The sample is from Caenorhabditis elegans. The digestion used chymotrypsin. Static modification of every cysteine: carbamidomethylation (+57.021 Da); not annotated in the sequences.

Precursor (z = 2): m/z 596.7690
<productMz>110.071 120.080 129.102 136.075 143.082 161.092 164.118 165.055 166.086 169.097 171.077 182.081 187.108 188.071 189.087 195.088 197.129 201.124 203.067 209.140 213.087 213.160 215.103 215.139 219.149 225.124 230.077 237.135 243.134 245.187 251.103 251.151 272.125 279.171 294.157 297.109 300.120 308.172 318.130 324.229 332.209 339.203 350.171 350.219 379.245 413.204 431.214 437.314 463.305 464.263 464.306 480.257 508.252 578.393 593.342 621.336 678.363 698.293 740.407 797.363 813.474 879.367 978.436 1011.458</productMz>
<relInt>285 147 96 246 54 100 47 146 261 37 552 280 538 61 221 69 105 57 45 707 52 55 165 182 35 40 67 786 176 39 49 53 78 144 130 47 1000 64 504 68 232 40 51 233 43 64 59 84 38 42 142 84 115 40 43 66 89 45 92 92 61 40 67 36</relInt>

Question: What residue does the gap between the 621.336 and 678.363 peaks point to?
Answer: A residue mass of 57.021, that of glycine (G), matches the observed gap of 57.027.

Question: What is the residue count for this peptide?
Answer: Residues: 11.

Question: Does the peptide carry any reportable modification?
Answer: No, there is none to report.

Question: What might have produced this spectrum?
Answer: DVVGHLGMSDY
Estimated confidence: secure

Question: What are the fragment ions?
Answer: a(2) = 187.108, imm H = 110.071, y(1) = 182.081, imm Y = 136.075, b(2) = 215.103, int VGH = 294.157, b(5) = 508.252, b(7) = 678.363, a(5) = 480.257, y(9) = 978.436, b(6) = 621.336, int GHL = 308.172, y(2) = 297.109, a(6) = 593.342, y(8) = 879.367, b(10) = 1011.458